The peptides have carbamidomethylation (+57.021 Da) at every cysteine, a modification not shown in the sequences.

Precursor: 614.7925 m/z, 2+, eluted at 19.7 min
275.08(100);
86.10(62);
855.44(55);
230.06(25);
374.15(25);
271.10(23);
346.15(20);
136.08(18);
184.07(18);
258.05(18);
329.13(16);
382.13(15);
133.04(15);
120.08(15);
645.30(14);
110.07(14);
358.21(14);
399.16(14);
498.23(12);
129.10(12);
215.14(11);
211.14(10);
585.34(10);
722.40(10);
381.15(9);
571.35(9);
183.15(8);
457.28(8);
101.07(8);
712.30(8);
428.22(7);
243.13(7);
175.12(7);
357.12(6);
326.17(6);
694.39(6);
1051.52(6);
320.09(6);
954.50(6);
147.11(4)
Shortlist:
1. CNVPLFVQHD - 0.99
Modified residues: only the fixed ones
Formula: C54H81N15O16S
Calculated mass: 1227.5706 Da
Matched intensity: 77%
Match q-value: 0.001
Protein match: Ubl carboxyl-terminal hydrolase 18 (USP18, Q9UMW8)
Residues: 130-139
Protein's organism: Homo sapiens
Termini: one end was not made by the enzyme
Order taken from the database: C1-N2, P4-L5, H9-D10
Fragment matches:
275.08(100) <b_2>;
86.10(62) <imm. L/I>;
855.44(55) <y_7>;
230.06(25) <unknown>;
374.15(25) <b_3>;
271.10(23) <y_2>;
346.15(20) <a_3>;
136.08(18) <unknown>;
184.07(18) <unknown>;
258.05(18) <b_2-17>;
329.13(16) <unknown>;
382.13(15) <y_3-17>;
133.04(15) <a_1>;
120.08(15) <imm. F>;
645.30(14) <y_5>;
110.07(14) <imm. H>;
358.21(14) <PLF internal>;
399.16(14) <y_3>;
498.23(12) <y_4>;
129.10(12) <unknown>;
215.14(11) <unknown>;
211.14(10) <PL internal>;
585.34(10) <PLFVQ internal>;
722.40(10) <PLFVQH internal>;
381.15(9) <y_3-18>;
571.35(9) <unknown>;
183.15(8) <PL-28 internal>;
457.28(8) <VPLF internal>;
101.07(8) <imm. Q>;
712.30(8) <unknown>;
428.22(7) <y_7(2+)>;
243.13(7) <unknown>;
175.12(7) <unknown>;
357.12(6) <b_3-17>;
326.17(6) <unknown>;
694.39(6) <unknown>;
1051.52(6) <y_9-17>;
320.09(6) <unknown>;
954.50(6) <y_8>;
147.11(4) <unknown>

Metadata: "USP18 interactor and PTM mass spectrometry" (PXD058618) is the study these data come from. The sample is from Homo sapiens. The sample was digested using trypsin. MS instrument: Q Exactive HF | fragmentation: HCD.